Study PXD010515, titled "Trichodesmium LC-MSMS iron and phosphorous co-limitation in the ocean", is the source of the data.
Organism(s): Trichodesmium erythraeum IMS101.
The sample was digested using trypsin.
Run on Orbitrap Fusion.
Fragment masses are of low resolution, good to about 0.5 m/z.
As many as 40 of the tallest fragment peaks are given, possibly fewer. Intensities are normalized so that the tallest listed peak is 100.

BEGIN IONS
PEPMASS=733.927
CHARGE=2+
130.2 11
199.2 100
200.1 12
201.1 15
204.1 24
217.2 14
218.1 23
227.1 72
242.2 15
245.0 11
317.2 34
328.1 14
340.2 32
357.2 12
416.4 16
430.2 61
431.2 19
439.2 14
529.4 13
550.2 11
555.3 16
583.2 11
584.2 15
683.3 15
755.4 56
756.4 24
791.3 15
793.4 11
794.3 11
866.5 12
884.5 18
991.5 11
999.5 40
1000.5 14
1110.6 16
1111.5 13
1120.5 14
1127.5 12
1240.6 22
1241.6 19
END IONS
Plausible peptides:
- IILQDEPELVLGK	99%
Modifications: none; Elemental formula: C67H115N15O21; Calculated mass: 1465.8392 Da; Share of listed intensity explained: 65%; Observed mass: 1465.839 Da; Residues the ladder does not order: P7-E8, G12-K13
Peak assignments: 204.1 y2 +GK | 317.2 y3 +L | 416.4 y4 +V | 529.4 y5 +L | 755.4 y7 +PE | 884.5 y8 +E | 999.5 y9 +D | 1127.5 y10 +Q | 1240.6 y11 +L | 227.1 b2 +II | 340.2 b3 +L | 583.2 b5 +QD | 866.5 y8-H2O | 1110.6 y10-NH3 | 791.3 b7-H2O | 199.2 a2 | 555.3 a5 or y10-H2O 2+ | 756.4 y7 iso1 | 1000.5 y9 iso1 | 1111.5 y10-NH3 iso1 | 1241.6 y11 iso1